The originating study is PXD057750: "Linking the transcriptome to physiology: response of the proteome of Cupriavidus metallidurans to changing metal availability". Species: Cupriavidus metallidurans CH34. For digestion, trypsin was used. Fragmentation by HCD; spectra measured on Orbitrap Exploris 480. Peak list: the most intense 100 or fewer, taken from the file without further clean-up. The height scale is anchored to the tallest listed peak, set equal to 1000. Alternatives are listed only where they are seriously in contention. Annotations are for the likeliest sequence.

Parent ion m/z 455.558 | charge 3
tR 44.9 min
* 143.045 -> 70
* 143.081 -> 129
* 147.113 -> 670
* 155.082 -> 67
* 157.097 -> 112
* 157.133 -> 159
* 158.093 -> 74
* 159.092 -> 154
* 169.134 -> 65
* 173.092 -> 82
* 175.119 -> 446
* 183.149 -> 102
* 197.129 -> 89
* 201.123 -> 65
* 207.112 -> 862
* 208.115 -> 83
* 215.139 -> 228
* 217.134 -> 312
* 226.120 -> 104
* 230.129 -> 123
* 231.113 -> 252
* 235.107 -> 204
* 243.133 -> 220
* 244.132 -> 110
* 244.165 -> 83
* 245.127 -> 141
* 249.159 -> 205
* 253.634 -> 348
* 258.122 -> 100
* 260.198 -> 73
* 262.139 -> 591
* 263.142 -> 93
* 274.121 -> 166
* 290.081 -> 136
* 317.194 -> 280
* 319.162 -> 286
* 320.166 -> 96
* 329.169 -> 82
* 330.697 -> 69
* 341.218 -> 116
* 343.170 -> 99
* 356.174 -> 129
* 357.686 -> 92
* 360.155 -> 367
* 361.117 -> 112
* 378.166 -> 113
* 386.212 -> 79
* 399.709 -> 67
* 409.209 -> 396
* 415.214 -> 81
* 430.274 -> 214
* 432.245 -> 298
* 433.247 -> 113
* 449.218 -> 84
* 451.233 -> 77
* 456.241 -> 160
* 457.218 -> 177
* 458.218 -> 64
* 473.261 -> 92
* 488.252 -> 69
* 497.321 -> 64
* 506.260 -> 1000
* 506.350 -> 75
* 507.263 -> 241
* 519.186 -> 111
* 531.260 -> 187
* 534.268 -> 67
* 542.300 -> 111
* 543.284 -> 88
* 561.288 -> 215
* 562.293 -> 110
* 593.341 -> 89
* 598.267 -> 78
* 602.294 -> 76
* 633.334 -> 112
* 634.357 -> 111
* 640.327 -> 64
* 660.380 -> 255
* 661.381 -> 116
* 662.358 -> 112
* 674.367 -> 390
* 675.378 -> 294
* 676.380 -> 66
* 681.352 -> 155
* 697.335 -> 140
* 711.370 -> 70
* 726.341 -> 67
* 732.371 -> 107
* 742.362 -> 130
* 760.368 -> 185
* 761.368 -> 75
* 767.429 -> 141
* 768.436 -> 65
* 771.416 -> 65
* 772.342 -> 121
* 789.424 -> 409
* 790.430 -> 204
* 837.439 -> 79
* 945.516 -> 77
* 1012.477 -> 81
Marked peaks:
158.093 y1-17
175.119 y1
317.194 y3
356.174 b3
430.274 y4
593.341 y5
Hits:
* AFHASEEYLAAR (fairly high, 90%)
Modified residues: none; Molecular formula: C61H89N17O19; Bonds covered: 5 of 11; Precursor neutral mass: 1363.652 Da; Stretches of unproven order: A1-H3, A4-E7
Likely also present: AYIEIGDK (2+, m/z 454.74): y1 147.113, b2 235.107, y2 262.139, y3 319.162, y4 432.245, y5 561.288, y6 674.367, y7 837.439